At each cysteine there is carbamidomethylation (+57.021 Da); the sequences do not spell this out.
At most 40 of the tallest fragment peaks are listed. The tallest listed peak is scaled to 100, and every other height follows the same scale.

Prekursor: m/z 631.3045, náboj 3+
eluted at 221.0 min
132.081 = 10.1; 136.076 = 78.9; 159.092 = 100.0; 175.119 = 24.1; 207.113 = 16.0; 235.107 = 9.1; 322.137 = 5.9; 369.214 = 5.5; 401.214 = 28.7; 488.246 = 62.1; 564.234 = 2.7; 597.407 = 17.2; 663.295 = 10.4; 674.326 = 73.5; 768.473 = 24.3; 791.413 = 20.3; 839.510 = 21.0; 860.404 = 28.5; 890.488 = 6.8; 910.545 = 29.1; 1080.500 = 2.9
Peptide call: YASLIYTGYWWSPER, firm, 99%
Precursor error: -1.3 ppm | Matched intensity: 74% | Cleavages seen: 7 of 14 | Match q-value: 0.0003 | Organism: Pseudomonas putida | Precursor neutral mass: 1890.892 Da | Stretches of unproven order: Y1-A2, L4-Y9, P13-E14
Peak labels:
175.119	y1
401.214	y3
488.246	y4
674.326	y5
860.404	y6
235.107	b2
322.137	b3
207.113	a2
136.076	imm Y
159.092	imm W

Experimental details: Sampled organism(s): Pseudomonas putida KT2440. Enzyme: trypsin. Recorded on LTQ Orbitrap XL.